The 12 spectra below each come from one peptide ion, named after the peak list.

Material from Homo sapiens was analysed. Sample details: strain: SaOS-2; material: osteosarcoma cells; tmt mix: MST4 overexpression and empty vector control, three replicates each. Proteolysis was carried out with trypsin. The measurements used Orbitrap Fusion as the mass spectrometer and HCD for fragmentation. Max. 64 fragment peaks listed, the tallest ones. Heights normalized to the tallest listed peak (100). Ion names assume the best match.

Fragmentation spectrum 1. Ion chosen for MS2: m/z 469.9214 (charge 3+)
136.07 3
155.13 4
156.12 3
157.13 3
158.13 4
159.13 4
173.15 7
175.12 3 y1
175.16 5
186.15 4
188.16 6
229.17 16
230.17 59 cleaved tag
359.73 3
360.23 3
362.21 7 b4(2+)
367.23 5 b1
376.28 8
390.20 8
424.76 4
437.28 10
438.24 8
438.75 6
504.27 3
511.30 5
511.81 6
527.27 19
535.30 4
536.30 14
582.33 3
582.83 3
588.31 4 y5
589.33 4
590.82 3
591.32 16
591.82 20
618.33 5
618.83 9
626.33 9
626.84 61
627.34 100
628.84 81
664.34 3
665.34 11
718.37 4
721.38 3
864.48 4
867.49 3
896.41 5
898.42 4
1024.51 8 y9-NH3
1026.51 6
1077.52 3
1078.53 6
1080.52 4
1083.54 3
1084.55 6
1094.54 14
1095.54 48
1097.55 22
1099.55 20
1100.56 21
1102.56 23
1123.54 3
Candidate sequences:
* (tmt)-HLENPPTSQR [0.90]

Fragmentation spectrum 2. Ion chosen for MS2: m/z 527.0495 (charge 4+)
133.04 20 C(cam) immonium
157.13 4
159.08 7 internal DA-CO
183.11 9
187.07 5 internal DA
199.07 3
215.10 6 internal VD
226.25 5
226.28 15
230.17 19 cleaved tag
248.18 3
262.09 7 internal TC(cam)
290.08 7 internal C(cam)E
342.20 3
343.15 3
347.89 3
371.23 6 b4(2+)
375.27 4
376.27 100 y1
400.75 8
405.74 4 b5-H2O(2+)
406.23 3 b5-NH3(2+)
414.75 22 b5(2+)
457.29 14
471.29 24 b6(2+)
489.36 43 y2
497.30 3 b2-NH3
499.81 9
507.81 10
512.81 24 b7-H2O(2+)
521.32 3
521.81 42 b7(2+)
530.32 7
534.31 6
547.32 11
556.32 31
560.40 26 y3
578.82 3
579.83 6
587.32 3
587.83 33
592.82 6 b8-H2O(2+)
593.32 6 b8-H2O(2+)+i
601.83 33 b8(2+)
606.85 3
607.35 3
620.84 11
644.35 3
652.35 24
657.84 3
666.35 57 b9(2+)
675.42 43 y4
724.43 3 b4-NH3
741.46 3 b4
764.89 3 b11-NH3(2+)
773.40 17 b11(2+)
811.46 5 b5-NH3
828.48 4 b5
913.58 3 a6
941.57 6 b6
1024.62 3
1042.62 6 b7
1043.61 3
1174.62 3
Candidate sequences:
* (tmt)-RQVQSLTC(cam)EVDALK(tmt) [0.99]

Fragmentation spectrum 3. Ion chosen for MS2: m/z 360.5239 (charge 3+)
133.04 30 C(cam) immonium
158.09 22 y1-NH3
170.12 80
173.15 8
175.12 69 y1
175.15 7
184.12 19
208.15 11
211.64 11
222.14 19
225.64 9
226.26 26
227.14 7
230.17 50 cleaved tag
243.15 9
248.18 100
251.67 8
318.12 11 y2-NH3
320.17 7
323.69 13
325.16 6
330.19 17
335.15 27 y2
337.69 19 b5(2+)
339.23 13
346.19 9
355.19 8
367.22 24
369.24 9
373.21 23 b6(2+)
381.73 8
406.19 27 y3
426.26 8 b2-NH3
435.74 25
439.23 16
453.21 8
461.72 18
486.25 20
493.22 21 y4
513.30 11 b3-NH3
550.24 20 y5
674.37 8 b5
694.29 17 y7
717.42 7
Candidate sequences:
* (tmt)-RGSGSAC(cam)R [0.99]

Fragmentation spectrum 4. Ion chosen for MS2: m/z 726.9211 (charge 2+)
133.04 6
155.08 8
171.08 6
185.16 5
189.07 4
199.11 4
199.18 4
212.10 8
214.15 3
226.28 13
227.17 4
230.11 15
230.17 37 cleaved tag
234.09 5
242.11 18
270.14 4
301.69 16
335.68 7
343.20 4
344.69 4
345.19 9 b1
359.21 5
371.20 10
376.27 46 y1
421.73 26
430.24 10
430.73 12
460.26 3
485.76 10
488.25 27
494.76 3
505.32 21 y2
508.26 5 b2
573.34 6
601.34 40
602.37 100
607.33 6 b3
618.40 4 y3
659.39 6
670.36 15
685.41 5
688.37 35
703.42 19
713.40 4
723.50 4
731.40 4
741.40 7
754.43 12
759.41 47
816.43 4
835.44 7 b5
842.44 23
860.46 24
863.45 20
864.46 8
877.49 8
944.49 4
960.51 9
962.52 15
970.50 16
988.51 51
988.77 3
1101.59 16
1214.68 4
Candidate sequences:
* (tmt)-DYVIDLEK(tmt) [0.90]

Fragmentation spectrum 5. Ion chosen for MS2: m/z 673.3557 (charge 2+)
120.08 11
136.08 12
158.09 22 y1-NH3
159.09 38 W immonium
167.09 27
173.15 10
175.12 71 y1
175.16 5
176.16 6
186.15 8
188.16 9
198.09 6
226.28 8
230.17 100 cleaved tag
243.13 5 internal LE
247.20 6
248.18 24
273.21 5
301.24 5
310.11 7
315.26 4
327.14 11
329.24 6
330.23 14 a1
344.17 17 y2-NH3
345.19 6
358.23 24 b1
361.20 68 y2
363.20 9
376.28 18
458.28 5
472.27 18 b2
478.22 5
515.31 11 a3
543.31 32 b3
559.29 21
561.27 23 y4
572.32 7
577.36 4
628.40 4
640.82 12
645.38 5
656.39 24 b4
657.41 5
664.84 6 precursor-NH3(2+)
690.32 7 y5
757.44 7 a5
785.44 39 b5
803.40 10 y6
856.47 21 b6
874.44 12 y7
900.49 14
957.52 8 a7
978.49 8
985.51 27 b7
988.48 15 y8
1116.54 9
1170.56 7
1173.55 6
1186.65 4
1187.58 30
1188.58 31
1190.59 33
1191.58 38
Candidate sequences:
* (tmt)-QNALEAEWR [0.99]

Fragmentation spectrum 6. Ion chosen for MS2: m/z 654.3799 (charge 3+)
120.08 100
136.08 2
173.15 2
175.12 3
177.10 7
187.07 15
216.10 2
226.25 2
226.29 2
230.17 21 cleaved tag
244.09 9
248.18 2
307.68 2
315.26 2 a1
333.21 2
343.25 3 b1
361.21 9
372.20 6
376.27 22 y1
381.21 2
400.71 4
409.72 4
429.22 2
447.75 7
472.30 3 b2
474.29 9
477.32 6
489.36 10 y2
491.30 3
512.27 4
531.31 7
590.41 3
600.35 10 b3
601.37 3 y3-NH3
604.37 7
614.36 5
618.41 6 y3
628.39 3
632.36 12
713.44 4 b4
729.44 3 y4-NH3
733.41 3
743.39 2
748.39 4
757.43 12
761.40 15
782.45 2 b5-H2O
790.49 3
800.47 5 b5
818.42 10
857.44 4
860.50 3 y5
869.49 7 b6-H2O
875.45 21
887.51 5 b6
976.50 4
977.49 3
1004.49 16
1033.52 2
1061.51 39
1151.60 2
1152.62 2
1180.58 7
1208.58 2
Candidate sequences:
* (tmt)-IEQISSITNQELK(tmt) [0.99]

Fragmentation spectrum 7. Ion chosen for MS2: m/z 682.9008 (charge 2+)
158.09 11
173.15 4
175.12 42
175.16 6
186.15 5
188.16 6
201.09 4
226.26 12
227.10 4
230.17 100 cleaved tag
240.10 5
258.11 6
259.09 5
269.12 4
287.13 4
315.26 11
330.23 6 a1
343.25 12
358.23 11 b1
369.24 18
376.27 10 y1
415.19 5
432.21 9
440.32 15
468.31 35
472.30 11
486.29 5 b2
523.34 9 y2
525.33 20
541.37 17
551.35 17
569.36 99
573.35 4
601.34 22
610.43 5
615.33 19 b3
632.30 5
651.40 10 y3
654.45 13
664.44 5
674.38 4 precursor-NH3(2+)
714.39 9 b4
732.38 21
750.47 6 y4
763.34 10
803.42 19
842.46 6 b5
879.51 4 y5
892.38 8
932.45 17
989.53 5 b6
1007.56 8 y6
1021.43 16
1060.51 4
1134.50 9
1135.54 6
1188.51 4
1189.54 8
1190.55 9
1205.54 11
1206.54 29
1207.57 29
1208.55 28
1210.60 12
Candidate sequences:
* (tmt)-QQEVQFK(tmt) [0.90]

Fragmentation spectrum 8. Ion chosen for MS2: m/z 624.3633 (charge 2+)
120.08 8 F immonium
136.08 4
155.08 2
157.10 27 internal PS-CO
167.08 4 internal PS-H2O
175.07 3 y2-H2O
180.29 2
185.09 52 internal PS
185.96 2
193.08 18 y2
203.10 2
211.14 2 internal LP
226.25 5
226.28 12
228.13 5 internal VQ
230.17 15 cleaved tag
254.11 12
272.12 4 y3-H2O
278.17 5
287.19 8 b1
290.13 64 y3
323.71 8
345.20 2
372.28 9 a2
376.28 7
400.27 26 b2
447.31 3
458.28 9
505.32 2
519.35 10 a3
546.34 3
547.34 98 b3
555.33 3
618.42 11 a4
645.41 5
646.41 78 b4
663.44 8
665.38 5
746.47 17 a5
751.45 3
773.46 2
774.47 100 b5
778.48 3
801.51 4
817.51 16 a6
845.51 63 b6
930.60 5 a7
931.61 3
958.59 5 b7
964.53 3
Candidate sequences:
* (tmt)-GLFVQALPSS [0.99]

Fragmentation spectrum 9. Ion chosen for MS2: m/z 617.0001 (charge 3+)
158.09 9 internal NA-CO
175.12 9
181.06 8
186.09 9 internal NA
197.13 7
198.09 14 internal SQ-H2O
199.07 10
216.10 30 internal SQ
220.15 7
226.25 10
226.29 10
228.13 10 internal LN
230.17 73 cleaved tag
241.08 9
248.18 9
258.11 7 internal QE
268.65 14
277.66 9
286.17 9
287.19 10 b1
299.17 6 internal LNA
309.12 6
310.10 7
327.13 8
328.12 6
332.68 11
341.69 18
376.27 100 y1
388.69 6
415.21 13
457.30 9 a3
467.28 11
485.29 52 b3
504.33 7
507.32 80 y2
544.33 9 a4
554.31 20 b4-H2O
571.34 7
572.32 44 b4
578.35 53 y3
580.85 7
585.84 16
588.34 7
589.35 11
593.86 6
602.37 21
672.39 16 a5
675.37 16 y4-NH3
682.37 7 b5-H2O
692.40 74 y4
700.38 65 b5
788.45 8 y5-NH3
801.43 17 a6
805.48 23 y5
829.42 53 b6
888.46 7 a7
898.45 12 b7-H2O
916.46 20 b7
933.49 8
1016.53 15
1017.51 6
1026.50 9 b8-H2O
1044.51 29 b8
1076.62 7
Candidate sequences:
* (tmt)-GPTSQESQLNAMK(tmt) [0.99]

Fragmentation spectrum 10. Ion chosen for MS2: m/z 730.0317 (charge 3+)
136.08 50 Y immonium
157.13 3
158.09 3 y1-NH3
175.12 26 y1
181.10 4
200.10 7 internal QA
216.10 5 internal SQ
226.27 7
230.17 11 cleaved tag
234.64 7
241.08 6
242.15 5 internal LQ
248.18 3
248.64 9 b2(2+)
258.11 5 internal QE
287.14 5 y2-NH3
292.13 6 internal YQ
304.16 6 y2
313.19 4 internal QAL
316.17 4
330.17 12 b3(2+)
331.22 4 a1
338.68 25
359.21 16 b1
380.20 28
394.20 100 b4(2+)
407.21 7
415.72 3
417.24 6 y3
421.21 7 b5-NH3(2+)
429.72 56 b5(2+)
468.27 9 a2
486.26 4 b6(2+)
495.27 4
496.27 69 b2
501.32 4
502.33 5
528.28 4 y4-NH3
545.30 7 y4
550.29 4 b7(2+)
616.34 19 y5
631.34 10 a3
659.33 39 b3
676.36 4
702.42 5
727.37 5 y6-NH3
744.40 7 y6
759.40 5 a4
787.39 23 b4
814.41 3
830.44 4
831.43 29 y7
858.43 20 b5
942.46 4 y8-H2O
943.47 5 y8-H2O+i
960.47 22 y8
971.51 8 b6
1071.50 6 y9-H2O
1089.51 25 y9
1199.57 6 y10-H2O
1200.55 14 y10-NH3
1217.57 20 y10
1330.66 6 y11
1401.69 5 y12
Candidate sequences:
* (tmt)-EHYQALQEESQAQLER [0.99]

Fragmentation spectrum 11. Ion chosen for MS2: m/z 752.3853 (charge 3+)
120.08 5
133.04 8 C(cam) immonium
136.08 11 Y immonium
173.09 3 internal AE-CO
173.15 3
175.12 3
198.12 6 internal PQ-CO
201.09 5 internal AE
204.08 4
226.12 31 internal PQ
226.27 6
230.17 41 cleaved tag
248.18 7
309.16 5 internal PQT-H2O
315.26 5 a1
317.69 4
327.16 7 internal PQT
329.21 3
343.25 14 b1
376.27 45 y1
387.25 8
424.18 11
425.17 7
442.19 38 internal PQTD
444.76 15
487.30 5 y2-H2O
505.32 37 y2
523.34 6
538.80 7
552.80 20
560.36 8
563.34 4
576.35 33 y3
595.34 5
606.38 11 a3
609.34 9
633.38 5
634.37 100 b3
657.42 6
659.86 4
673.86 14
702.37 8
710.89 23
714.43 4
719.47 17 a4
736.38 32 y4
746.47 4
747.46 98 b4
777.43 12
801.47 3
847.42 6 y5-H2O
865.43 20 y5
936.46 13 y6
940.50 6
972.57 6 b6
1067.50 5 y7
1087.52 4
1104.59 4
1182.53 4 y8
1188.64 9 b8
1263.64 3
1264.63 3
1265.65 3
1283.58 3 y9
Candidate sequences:
* (tmt)-LYQIPQTDMAEC(cam)AEK(tmt) [0.99]

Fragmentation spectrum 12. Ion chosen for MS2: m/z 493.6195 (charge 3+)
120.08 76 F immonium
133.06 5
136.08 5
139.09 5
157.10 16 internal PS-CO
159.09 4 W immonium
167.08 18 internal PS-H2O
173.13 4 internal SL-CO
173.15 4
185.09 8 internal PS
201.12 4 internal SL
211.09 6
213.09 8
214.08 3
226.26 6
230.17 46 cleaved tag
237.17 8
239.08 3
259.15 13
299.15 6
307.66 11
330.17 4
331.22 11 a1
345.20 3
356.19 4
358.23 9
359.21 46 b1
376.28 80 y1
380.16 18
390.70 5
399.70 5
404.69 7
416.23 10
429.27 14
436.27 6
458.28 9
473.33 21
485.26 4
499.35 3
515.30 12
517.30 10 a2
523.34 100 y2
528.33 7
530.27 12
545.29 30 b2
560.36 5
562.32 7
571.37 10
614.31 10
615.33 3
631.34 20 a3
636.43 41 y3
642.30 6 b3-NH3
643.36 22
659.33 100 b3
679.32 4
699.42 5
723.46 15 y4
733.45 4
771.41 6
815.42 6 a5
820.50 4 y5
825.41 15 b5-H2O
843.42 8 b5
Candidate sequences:
* (tmt)-EWNPSLFK(tmt) [0.99]